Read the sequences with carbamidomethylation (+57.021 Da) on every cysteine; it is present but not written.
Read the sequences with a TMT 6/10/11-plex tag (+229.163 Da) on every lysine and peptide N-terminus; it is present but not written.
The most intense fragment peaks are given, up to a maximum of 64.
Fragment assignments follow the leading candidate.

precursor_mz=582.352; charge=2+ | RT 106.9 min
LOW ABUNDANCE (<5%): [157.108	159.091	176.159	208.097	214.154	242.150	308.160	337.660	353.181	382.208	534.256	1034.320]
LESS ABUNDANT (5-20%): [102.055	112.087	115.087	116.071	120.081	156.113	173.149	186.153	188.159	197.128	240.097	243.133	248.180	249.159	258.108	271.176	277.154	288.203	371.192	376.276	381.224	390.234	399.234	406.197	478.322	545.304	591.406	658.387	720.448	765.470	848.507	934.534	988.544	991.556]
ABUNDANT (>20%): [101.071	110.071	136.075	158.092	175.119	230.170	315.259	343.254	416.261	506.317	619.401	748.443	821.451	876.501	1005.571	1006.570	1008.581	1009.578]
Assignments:
  175.119 y1
  288.203 y2
  416.261 y3
  545.304 y4
  658.387 y5
  821.451 y6
  343.254 b1
  506.317 b2
  619.401 b3
  748.443 b4
  876.501 b5
  157.108 y1-H2O
  158.092 y1-NH3
  271.176 y2-NH3
  399.234 y3-NH3
  315.259 a1
  478.322 a2
  591.406 a3
  720.448 a4
  848.507 a5
  214.154 int QL-CO
  240.097 int EQ-H2O
  242.150 int QL
  243.133 int LE
  249.159 int YL-CO
  258.108 int EQ
  277.154 int YL
  353.181 int LEQ-H2O
  371.192 int LEQ
  406.197 int YLE
  534.256 int YLEQ
  101.071 Imm-Q
  102.055 Imm-E
  112.087 Imm-R-NH3
  136.075 Imm-Y
  230.170 whole tag
Candidate peptides: {"LYLEQLR": 0.99}
Cleavages seen: 6 of 6
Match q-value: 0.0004
Taxon: Mus musculus

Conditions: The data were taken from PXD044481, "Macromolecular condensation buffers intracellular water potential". This one is from Mus musculus. Sample details: material: primary lung fibroblasts; tmt channels: control, hypoosmotic, hyperosmotic, low temperature, high temperature (duplicates) mixed in one run. Digest: trypsin. The fragmentation method was HCD, and the measurements were made on Q Exactive.